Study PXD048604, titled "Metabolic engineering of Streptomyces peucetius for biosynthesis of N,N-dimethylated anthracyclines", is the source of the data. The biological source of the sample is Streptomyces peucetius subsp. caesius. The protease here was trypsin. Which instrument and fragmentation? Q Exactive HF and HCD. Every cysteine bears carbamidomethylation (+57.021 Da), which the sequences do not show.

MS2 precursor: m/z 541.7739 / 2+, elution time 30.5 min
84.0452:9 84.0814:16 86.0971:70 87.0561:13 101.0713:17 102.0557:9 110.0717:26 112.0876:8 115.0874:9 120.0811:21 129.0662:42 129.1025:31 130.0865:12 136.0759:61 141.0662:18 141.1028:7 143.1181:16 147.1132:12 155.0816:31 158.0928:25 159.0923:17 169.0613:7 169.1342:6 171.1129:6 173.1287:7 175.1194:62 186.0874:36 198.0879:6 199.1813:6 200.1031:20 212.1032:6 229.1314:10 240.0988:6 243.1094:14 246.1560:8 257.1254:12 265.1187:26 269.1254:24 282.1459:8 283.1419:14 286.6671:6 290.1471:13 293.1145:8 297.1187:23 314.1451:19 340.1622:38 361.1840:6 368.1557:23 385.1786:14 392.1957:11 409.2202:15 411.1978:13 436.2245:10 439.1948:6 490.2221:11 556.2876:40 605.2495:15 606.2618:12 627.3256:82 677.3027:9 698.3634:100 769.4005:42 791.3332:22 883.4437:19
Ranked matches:
1. AGANAAAFYAR (0.99)
Mods: none
Molecular formula: C48H71N15O14
Theoretical neutral mass: 1081.5305 Da
Error: +2.5 ppm
Share of listed intensity explained: 55%
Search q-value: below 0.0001
Source protein: Acyl-CoA dehydrogenase family protein (OGH68_26905, A0ABY6ICJ5)
Residues: 469-479
Species: Streptomyces peucetius
Measured neutral mass: 1081.533 Da
Peaks accounted for:
* 87.0561 = immonium N
* 101.0713 = a2
* 112.0876 = immonium R-NH3
* 120.0811 = immonium F
* 129.0662 = b2
* 136.0759 = immonium Y
* 158.0928 = y1-NH3
* 175.1194 = y1
* 186.0874 = internal AN
* 200.1031 = b3
* 229.1314 = y2-NH3
* 243.1094 = internal GAN
* 246.1560 = y2
* 257.1254 = internal ANA
* 297.1187 = b4-NH3
* 314.1451 = b4
* 368.1557 = b5-NH3
* 392.1957 = y3-NH3
* 409.2202 = y3
* 439.1948 = b6-NH3
* 556.2876 = y4
* 627.3256 = y5
* 698.3634 = y6
* 769.4005 = y7
* 883.4437 = y8